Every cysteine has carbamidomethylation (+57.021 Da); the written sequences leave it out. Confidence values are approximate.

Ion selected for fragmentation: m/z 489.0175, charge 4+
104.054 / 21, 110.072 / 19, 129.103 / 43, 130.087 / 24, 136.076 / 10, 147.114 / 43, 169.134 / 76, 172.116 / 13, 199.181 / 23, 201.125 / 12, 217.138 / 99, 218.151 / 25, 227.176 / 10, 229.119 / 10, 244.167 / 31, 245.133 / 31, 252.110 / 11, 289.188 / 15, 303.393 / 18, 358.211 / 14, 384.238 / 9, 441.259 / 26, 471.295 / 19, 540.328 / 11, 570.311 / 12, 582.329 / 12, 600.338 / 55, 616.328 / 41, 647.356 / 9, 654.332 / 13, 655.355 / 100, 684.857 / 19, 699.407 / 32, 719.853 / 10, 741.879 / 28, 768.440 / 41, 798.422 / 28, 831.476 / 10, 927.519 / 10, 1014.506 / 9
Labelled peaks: 147.114 y1, 218.151 y2, 289.188 y3, 616.328 y12^2+, 684.857 y13^2+, 741.879 y14^2+, 798.422 y15^2+, 570.311 y16^3+, 245.133 b2, 129.103 y1-18, 130.087 y1-17, 201.125 y2-17, 217.138 a2, 199.181 int LL-28, 227.176 int LL, 252.110 int NH, 104.054 imm. M, 110.072 imm. H, 136.076 imm. Y
Peptide: IMLLNHPDRGGSPYLAAK
P(correct): 90%
Chemical formula: C87H141N25O24S
Error: +5.5 ppm
Matched intensity: 49%
Cleavages seen: 8 of 17
Protein match: Mitochondrial import inner membrane translocase subunit TIM14 (Tim14, Q9VTJ8)
Position in protein: 89-106
Protein's organism: Drosophila melanogaster
Precursor neutral mass: 1952.041 Da
Stretches of unproven order: I1-M2, P7-L15
Probably co-isolated: RVQGVDLVEINPK/3 at m/z 489.62, with 244.167 y2, 358.211 y3, 384.238 b3, 441.259 b4, 471.295 y4, 540.328 b5, 600.338 y5, 655.355 b6, 699.407 y6, 768.440 b7, 927.519 y8

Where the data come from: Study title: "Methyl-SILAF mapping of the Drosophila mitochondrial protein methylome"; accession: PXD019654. The sample was sourced from Drosophila melanogaster. The sample was digested using trypsin. Fragment ions were generated by HCD.